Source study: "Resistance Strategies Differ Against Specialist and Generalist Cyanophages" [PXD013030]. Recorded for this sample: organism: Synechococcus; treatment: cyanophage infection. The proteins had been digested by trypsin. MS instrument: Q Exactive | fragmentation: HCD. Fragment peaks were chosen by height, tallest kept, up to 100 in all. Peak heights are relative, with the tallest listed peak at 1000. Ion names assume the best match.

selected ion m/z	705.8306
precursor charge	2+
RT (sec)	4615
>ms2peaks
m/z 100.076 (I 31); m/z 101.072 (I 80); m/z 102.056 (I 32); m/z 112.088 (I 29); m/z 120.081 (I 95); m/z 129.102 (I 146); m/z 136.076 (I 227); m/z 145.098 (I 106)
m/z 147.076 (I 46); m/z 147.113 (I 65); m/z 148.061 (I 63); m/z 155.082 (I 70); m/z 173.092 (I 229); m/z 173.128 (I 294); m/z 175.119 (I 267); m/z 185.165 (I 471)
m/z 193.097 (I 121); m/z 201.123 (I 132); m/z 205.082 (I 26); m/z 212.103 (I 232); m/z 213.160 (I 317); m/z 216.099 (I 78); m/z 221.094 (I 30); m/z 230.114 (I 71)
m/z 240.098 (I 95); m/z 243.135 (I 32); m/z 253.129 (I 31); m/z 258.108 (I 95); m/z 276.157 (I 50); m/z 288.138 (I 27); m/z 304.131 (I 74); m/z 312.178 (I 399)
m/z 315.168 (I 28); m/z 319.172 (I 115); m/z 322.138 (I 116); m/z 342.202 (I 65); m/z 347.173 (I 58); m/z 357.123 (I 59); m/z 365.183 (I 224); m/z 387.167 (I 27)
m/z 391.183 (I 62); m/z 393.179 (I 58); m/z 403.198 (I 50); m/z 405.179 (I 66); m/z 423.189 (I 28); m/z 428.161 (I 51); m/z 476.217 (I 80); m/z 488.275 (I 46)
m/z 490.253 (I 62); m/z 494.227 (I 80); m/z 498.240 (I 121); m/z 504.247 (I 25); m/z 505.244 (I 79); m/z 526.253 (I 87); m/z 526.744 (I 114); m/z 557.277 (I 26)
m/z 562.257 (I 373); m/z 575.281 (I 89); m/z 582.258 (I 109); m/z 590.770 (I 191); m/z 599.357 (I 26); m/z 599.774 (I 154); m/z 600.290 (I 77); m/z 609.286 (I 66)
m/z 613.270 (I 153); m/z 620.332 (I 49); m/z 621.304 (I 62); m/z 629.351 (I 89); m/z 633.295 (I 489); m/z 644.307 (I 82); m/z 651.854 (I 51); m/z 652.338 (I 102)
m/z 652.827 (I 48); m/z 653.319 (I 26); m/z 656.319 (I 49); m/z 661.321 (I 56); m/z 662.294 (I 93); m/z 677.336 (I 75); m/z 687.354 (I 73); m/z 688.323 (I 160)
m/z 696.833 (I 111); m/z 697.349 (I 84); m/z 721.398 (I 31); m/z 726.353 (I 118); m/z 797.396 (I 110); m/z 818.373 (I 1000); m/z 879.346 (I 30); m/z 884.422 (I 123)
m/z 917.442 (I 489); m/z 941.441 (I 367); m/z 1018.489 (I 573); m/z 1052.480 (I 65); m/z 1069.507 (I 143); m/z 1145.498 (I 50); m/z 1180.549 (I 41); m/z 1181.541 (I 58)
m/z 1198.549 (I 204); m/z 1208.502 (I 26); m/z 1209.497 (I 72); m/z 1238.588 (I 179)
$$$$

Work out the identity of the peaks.
ion	m/z
y(1)	175.119
y(3)	319.172
y(6)	562.257
y(7)	633.295
y(9)	818.373
y(10)	917.442
y(11)	1018.489
y(12)	1181.541
y(13)	1238.588
b(2)	173.092
b(3)	230.114
b(4)	393.179
b(5)	494.227
b(2)-18	155.082
b(3)-18	212.103
b(5)-18	476.217
b(6)-18	575.281
a(2)	145.098
a(4)	365.183
prec-18^2+	696.833
TV-28 internal	173.128
GY-28 internal	193.097
TV internal	201.123
GY internal	221.094
TGY-18 internal	304.131
TVN internal	315.168
TGY internal	322.138
TGYT internal	423.189
imm(E)	102.056
imm(R-17)	112.088
imm(Y)	136.076

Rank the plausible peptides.
ATGYTVNAAGGEGSR (90%)

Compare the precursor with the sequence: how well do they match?
The calculated m/z comes out at 705.8340, for an error of -4.9 ppm.